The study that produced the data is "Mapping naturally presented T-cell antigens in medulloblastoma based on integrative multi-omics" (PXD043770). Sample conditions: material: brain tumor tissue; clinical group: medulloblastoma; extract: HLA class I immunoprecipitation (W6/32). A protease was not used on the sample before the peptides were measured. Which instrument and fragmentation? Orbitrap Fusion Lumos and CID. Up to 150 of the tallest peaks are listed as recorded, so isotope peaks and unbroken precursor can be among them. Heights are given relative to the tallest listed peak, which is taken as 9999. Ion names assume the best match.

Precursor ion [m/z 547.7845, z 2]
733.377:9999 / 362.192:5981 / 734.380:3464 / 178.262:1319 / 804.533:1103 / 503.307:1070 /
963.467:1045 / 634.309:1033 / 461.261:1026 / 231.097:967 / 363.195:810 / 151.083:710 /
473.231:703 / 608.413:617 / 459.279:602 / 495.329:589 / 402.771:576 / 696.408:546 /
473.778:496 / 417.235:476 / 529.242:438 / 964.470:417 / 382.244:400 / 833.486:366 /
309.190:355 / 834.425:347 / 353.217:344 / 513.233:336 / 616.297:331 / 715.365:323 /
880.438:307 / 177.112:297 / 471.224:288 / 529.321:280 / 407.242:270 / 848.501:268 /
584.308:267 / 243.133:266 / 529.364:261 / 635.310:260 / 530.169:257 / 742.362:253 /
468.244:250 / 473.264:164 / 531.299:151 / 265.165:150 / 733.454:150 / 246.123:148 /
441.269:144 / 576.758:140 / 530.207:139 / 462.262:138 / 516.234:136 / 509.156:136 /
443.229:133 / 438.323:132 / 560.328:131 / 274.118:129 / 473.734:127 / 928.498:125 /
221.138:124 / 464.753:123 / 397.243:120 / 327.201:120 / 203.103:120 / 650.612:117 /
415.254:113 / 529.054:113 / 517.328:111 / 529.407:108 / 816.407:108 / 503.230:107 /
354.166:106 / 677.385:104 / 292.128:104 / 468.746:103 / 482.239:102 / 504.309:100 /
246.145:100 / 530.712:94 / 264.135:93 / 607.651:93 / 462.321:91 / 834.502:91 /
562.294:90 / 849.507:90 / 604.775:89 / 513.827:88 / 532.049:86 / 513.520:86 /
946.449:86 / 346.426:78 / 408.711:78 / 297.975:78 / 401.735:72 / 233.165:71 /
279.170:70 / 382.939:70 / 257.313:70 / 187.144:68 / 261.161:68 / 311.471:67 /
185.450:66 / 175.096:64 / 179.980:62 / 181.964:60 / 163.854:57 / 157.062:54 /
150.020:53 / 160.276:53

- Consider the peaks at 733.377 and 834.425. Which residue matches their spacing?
  Peak-to-peak difference 101.048; matches threonine (T), residue mass 101.048.

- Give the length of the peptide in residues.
  The peptide has 9 residues.

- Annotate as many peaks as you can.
  362.192 → y3
461.261 → y4
560.328 → y5
634.309 → b5
733.377 → b6
834.425 → b7
963.467 → b8
243.133 → y2-H2O
354.166 → b3-H2O
616.297 → b5-H2O
715.365 → b6-H2O
816.407 → b7-H2O
231.097 → a2
363.195 → y3 isotope
462.262 → y4 isotope
635.310 → b5 isotope
734.380 → b6 isotope
964.470 → b8 isotope

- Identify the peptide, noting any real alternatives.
  EEIYVVTEL
Reliability: 98%
Probably mixed in: QYPVIIHLI [z=2] - b2 292.128, y3 382.244, y4 495.329, y5 608.413, y7 804.533